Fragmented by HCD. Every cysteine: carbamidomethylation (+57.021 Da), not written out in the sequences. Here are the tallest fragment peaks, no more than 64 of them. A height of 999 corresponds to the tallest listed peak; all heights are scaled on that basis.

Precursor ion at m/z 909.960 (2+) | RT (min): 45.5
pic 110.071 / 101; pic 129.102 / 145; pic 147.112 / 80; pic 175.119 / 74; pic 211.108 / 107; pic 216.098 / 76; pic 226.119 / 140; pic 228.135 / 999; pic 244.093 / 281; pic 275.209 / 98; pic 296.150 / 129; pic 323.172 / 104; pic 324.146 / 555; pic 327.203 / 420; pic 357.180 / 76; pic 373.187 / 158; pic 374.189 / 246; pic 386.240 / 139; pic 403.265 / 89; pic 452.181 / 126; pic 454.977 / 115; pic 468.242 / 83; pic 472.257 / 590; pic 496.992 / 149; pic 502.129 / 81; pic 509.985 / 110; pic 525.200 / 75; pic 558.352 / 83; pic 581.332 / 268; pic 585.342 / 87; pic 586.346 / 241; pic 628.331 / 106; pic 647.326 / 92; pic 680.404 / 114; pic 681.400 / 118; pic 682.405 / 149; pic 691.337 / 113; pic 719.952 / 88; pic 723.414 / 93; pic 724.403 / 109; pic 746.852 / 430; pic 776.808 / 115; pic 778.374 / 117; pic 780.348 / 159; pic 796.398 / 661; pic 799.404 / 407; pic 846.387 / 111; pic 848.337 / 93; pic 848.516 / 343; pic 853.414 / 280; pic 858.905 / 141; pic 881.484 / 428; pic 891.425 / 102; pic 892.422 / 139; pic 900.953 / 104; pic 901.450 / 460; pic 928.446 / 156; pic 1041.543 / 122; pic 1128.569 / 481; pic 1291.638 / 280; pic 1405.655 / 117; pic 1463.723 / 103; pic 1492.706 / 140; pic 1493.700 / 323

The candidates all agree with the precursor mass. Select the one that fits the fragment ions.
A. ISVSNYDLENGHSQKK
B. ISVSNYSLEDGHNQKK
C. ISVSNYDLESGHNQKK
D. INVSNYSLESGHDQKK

Answer D: INVSNYSLESGHDQKK. How many b and y ions match? 4 for A, 4 for B, 4 for C and 17 for D.

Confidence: secure, 99%
Annotated peaks: [(147.112, "y_1"), (275.209, "y_2"), (403.265, "y_3"), (799.404, "y_7"), (928.446, "y_8"), (1041.543, "y_9"), (1128.569, "y_10"), (1291.638, "y_11"), (1405.655, "y_12"), (1492.706, "y_13"), (746.852, "y_13^2+"), (796.398, "y_14^2+"), (853.414, "y_15^2+"), (228.135, "b_2"), (327.203, "b_3"), (691.337, "b_6"), (778.374, "b_7"), (129.102, "y_1-H2O"), (386.240, "y_3-NH3"), (211.108, "b_2-NH3"), (900.953, "p-H2O^2+"), (901.450, "p-NH3^2+"), (216.098, "int(DQ-CO)"), (244.093, "int(DQ)"), (452.181, "int(SNYS)"), (110.071, "imm H")]